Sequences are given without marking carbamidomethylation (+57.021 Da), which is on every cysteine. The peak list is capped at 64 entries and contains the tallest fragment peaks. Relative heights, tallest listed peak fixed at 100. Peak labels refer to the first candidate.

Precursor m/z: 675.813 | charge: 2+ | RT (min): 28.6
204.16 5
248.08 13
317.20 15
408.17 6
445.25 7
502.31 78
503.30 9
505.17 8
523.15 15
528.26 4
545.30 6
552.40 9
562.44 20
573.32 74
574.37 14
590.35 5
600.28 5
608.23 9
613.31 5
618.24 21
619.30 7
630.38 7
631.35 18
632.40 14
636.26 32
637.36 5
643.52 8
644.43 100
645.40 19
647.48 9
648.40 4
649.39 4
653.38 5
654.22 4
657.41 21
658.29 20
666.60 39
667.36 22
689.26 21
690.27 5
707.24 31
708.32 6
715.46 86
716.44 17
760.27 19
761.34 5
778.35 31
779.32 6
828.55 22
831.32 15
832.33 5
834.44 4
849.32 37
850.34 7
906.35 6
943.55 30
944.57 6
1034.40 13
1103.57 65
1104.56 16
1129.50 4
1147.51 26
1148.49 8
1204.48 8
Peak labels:
204.16 → y2 +GK
317.20 → y3 +L
445.25 → y4 +Q
502.31 → y5 +G
573.32 → y6 +A
644.43 → y7 +A
715.46 → y8 +A
828.55 → y9 +L
943.55 → y10 +D
1103.57 → y11 +C
552.40 → y11++
248.08 → b2 +SC
408.17 → b3 +C
523.15 → b4 +D
636.26 → b5 +L
707.24 → b6 +A
778.35 → b7 +A
849.32 → b8 +A
906.35 → b9 +G
1034.40 → b10 +Q
1147.51 → b11 +L
1204.48 → b12 +G
505.17 → b4-H2O
618.24 → b5-H2O
689.26 → b6-H2O
760.27 → b7-H2O
831.32 → b8-H2O
1129.50 → b11-H2O
608.23 → a5
666.60 → precursor-H2O++
503.30 → y5 isotope
574.37 → y6 isotope
619.30 → b5-H2O isotope
637.36 → b5 isotope
645.40 → y7 isotope
708.32 → b6 isotope
716.44 → y8 isotope
761.34 → b7-H2O isotope
779.32 → b7 isotope
850.34 → b8 isotope
944.57 → y10 isotope
1104.56 → y11 isotope
1148.49 → b11 isotope
Best candidate: SCCDLAAAGQLGK
Conf.: very strong
Mods: only the fixed ones; Chemical formula: C53H91N17O20S2; Calculated monoisotopic mass: 1349.6068 Da; Intensity explained: 83%; Precursor neutral mass: 1349.611 Da; Residues whose order the peaks leave open: S1-C2

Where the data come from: Synthetic tryptic peptides representing human proteins were made in pools of about 1,000 peptides and measured by LC-MS/MS. Runs differ by peptide pool and by fragmentation method (HCD, CID, ETD, EThCD), to build a spectral library for deep-learning spectrum prediction. Sample details: run type: standard; material: synthetic tryptic peptide pool. The instrument in this experiment was Orbitrap Fusion ETD; ions were fragmented by CID. Fragment tolerance: 0.5 m/z. Source: synthetic peptides.